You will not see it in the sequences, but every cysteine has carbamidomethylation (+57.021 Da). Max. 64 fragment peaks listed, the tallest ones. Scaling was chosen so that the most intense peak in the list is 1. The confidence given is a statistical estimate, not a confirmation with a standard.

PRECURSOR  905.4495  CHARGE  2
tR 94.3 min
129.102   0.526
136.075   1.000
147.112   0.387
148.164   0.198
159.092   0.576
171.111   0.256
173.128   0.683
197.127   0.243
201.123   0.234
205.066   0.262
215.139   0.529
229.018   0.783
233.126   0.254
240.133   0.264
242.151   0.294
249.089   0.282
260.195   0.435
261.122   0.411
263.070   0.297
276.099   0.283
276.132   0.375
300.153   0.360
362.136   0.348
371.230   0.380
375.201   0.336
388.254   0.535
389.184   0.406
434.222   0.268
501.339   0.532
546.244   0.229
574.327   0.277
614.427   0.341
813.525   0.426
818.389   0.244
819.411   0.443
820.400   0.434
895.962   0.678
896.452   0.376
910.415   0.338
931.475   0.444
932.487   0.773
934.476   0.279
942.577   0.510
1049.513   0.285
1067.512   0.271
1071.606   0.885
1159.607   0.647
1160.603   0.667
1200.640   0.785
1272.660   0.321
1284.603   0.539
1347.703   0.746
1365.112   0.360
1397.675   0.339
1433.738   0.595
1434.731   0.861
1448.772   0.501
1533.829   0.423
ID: VDM[Oxidation]TFEEEAQLLQLK, very strong, 99%
PTMs: oxidation on M3
Elemental formula: C79H128N18O28S
Error: -1.2 ppm
Bond coverage: 11 of 14
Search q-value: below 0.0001
Assigned peaks:
| m/z | ion |
|---|---|
| 1071.606 | y9 |
| 1200.640 | y10 |
| 1347.703 | y11 |
| 388.254 | y3 |
| 501.339 | y4 |
| 129.102 | y1-H2O |
| 942.577 | y8 |
| 1448.772 | y12 |
| 260.195 | y2 |
| 813.525 | y7 |
| 147.112 | y1 |
| 371.230 | y3-NH3 |
| 896.452 | precursor-H2O^2 |
| 362.136 | b3 |
| 614.427 | y5 |

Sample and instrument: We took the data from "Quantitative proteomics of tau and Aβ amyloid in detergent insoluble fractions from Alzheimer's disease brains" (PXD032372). The sample was sourced from Homo sapiens. Recorded for this sample: material: frontal cortex; clinical group: Alzheimer's disease. Digestion was done with trypsin. Recorded with HCD fragmentation (instrument: Orbitrap Eclipse).